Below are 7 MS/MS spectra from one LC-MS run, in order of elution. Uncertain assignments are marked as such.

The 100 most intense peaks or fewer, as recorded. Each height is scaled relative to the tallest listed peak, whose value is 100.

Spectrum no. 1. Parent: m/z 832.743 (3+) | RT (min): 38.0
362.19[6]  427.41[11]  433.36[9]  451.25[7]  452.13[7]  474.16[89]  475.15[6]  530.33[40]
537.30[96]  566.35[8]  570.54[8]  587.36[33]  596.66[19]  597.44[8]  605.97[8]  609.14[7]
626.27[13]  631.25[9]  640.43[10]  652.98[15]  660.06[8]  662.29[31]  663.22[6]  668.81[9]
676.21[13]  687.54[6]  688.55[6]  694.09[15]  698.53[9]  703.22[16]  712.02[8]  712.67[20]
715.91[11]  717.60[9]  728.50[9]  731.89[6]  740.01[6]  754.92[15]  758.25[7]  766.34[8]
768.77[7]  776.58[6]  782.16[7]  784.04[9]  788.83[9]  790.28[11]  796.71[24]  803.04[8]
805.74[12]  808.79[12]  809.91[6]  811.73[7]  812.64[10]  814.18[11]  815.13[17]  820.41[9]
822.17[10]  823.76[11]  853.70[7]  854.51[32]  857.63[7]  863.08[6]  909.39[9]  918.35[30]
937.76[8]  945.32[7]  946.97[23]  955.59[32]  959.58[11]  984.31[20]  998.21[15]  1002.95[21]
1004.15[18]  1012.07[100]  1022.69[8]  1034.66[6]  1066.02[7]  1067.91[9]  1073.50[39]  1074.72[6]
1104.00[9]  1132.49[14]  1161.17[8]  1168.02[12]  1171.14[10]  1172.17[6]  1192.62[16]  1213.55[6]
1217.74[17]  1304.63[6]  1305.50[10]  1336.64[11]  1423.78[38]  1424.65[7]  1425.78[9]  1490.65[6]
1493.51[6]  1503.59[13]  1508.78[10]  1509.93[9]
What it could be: {"(tmtpro)-GPAGPP(ox)GPP(ox)GASGSP(ox)GLQGMP(ox)GER": "65%"}
Fragment annotation: b20++ at 1012.07 | y10++ at 537.30 | y4 at 474.16 | b3 at 530.33 | y10 at 1073.50 | b14 at 1423.78 | b4 at 587.36 | b7 at 854.51 | y20++ at 955.59 | y6 at 662.29 | b18++ at 918.35 | b20-H2O++ at 1002.95 | b14++ at 712.67 | b11 at 1192.62 | y13++ at 652.98 | y7 at 790.28 | b13 at 1336.64 | y17++ at 822.17 | b12++ at 640.43 | y23++ at 1067.91 | b13++ at 668.81 | b14 iso1 at 1424.65 | b1 at 362.19 | y13 at 1304.63 | y6 iso1 at 663.22 | y4 iso1 at 475.15

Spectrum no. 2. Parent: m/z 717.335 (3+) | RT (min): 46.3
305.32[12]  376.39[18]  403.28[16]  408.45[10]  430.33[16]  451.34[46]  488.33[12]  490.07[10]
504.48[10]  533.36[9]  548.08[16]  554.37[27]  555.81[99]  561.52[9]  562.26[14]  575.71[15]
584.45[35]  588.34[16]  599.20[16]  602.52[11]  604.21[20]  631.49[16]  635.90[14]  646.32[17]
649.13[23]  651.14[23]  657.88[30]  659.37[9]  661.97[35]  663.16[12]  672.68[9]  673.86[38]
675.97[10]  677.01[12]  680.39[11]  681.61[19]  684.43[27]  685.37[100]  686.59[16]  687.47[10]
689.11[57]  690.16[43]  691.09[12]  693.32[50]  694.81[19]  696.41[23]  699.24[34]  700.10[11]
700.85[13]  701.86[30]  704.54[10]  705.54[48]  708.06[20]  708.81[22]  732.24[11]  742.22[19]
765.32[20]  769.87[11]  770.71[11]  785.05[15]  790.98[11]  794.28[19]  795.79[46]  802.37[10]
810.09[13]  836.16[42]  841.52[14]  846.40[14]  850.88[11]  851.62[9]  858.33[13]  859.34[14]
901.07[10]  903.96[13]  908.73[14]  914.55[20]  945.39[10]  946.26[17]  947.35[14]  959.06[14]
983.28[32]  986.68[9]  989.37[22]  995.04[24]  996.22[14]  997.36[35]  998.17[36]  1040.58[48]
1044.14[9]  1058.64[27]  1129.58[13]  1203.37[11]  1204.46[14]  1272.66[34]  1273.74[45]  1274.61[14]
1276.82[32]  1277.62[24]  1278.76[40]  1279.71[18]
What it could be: {"(tmtpro)-GNAGQTNYGFANST(fo)MER": "20%", "(tmtpro)-GNAGQTNYGFANS(fo)TMER": "15%"}
Same sequence; the site is what is uncertain.
Fragment annotation, assuming the first: b8++ at 555.81 | b11++ at 693.32 | y9 at 1040.58 | y7 at 836.16 | b9++ at 584.45 | y8 at 983.28 | b10++ at 657.88 | y5 at 651.14 | b4 at 604.21 | y6 at 765.32 | b14++ at 858.33 | b5 at 732.24 | y10 at 1203.37 | y14++ at 802.37 | y11++ at 659.37

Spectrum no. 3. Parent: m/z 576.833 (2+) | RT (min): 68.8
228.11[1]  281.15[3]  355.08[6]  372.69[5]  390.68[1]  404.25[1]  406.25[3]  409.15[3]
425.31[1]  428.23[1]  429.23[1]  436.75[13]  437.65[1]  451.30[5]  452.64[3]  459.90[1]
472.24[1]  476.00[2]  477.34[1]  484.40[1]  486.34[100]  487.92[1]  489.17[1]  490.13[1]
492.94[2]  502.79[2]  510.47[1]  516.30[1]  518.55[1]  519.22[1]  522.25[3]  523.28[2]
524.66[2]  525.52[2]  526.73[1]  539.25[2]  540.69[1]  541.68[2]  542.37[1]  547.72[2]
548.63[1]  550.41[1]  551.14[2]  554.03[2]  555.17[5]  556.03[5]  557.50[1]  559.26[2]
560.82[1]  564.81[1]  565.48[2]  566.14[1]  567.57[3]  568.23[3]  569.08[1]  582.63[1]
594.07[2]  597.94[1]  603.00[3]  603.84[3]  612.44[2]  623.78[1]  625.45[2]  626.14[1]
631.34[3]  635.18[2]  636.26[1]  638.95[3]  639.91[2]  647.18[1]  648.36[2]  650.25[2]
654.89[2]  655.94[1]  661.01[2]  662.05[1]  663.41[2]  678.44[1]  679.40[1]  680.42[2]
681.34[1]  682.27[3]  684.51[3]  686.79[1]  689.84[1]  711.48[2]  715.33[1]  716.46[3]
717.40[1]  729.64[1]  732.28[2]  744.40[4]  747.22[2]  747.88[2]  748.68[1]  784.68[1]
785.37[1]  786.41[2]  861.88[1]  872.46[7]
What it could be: {"(tmtpro)-TPQIQVY": "60%"}
Fragment annotation: b5++ at 436.75 | b5 at 872.46 | b4 at 744.40 | y2 at 281.15 | b3 at 631.34 | y4 at 522.25 | a4 at 716.46 | b1 at 406.25 | y3 at 409.15

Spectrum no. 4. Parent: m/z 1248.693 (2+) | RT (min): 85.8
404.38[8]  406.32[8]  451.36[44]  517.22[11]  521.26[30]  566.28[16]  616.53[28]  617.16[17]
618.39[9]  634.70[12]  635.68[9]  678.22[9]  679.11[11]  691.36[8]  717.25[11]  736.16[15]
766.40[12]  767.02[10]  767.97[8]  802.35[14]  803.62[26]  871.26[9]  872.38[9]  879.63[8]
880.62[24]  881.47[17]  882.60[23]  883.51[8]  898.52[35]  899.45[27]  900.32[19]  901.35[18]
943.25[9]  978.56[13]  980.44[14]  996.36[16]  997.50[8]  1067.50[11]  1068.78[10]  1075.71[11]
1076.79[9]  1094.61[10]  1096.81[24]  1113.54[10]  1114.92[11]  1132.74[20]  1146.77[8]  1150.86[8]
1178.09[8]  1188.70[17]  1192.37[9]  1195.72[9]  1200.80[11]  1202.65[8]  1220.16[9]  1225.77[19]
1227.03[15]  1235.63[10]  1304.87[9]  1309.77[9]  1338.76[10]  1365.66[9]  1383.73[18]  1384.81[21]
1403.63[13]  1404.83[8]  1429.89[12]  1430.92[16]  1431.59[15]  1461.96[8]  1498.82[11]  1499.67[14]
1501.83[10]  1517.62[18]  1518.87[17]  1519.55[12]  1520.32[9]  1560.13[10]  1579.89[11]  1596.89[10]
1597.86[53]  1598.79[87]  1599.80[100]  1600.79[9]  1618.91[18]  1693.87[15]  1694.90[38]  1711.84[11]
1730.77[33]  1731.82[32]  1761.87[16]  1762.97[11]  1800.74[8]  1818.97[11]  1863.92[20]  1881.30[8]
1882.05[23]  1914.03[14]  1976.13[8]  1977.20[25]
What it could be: {"(tmtpro)-VLVWPVDYSHWMNIK(tmtpro) at M+1": "75%"}
Fragment annotation: y1 at 451.36 | b3 at 616.53 | y6 at 1132.74 | y11 at 1693.87 | b13-H2O at 1914.03 | y5-NH3 at 978.56 | y10-NH3 at 1579.89 | y10 at 1596.89 | b7 at 1113.54 | y7-NH3 at 1202.65 | b1 at 404.38

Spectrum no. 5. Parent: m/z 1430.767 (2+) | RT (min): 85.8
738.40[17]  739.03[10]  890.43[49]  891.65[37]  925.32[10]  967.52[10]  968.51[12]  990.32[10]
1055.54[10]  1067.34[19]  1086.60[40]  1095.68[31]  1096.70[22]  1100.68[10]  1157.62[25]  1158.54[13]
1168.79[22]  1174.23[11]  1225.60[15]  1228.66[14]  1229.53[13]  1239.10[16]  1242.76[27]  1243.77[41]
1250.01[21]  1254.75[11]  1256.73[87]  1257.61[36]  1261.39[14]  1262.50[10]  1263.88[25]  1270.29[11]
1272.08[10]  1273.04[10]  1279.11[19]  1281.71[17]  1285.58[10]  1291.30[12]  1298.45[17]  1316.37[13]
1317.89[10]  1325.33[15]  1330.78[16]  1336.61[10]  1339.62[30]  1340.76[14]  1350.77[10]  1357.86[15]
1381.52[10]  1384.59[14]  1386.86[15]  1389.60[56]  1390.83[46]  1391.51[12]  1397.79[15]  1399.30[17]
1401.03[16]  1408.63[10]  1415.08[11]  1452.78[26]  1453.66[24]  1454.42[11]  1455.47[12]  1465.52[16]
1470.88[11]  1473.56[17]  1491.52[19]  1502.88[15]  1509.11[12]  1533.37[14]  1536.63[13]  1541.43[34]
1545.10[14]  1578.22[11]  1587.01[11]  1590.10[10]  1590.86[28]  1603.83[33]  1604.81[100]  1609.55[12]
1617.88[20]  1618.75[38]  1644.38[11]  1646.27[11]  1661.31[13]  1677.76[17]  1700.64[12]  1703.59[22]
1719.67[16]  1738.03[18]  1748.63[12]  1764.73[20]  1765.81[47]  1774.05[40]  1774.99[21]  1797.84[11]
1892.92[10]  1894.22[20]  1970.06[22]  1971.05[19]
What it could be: {"(tmtpro)-GPGMENPVAVTIFFGANDSSLK(tmtpro) at M+1": "99%"}
Fragment annotation: b10 at 1256.73 | y10 at 1389.60 | b6 at 890.43 | y14 at 1774.05 | b8 at 1086.60 | b10 iso1 at 1257.61 | y12 at 1603.83 | y8 at 1095.68 | y9 at 1242.76 | b12-H2O at 1452.78 | b9 at 1157.62 | b12-H2O iso1 at 1453.66 | y16 at 1970.06 | y8 iso1 at 1096.70 | y14 iso1 at 1774.99 | b13 at 1617.88 | y16 iso1 at 1971.05 | y4 at 738.40 | b11 at 1357.86 | y11 at 1502.88 | a10 at 1228.66 | b9 iso1 at 1158.54 | b12 at 1470.88 | y6 at 967.52

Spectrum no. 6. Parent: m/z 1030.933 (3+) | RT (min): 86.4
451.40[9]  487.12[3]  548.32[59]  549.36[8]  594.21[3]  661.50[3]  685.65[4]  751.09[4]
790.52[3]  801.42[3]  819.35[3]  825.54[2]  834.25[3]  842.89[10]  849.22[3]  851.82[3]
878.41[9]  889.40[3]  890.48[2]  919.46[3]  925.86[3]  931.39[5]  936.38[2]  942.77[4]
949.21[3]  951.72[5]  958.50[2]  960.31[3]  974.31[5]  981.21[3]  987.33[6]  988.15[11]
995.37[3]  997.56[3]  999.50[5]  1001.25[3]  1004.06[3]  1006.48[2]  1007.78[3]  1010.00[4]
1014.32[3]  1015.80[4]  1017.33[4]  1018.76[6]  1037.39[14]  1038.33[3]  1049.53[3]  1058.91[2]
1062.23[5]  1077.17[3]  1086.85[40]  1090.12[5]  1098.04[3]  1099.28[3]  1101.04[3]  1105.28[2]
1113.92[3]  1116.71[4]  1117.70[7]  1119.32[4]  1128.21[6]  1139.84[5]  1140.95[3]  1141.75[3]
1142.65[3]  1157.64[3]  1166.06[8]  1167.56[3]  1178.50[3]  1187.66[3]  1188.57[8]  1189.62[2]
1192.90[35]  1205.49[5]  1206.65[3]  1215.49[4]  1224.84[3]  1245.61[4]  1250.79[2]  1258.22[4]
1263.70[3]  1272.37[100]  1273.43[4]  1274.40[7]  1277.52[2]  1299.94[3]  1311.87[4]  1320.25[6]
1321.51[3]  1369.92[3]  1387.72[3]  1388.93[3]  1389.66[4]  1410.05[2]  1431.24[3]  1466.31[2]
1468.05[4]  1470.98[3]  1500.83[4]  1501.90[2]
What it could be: {"(tmtpro)-TALLDAAGVASLLTTAEAVVT(fo)EIPK(tmtpro)": "90%"}
Fragment annotation: b23++ at 1272.37 | y2 at 548.32 | b20++ at 1086.85 | b19++ or y17++ at 1037.39 | y16++ at 988.15 | b15-H2O++ at 842.89 | y1 at 451.40 | b16-H2O++ at 878.41 | y8 at 1188.57 | y2 iso1 at 549.36 | y7 at 1117.70 | b13 at 1500.83 | b9 at 1116.71 | y3 at 661.50 | y5 at 919.46 | b10 at 1187.66 | y10 at 1388.93 | b12 at 1387.72 | y8 iso1 at 1189.62 | b13 iso1 at 1501.90

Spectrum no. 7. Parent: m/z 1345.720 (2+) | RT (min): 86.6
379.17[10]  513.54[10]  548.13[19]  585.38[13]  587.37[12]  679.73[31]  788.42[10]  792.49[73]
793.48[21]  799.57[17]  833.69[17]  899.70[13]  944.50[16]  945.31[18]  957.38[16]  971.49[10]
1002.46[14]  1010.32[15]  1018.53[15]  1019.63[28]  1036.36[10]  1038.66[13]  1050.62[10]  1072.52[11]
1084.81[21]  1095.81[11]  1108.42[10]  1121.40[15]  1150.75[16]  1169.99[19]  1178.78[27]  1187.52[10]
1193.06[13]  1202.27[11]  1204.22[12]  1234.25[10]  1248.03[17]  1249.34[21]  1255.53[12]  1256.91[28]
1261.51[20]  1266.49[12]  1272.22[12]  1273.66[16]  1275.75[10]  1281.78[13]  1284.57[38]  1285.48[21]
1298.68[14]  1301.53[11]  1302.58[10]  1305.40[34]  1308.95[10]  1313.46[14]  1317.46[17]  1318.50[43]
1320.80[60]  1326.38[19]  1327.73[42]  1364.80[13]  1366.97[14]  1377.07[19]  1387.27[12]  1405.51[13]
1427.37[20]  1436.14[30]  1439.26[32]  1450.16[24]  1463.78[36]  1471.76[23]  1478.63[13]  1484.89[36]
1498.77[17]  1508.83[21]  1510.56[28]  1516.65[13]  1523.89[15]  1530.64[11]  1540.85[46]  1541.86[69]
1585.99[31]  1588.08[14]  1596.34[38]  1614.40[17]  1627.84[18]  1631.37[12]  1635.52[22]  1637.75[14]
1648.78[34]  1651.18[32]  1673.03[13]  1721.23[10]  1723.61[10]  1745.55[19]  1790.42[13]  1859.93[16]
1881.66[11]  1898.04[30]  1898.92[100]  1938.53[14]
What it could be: {"(tmtpro)-GWMLPEMPGLITDILLSLDDR at M+1": "55%"}
Fragment annotation: b4 at 792.49 | y14 at 1540.85 | y17 at 1898.04 | b4 iso1 at 793.48 | y8 at 944.50 | y11 at 1273.66 | b6 at 1018.53 | y14-NH3 at 1523.89 | y5-H2O at 587.37 | a9 at 1275.75

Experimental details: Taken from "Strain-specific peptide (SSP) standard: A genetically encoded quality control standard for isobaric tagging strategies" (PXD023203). This one is from Mus musculus. Conditions of this sample: material: liver; mixed channels: liver from 8 mouse strains (129S1/SvImJ, A/J, C57BL/6J, CAST/EiJ, NOD/ShiLtJ, NZO/HlLtJ, PWK/PhJ, WSB/EiJ). The digesting enzyme was trypsin. MS2 spectra: CID, acquired on Orbitrap Eclipse. Fragments were measured at unit resolution, so match them within 0.5 m/z.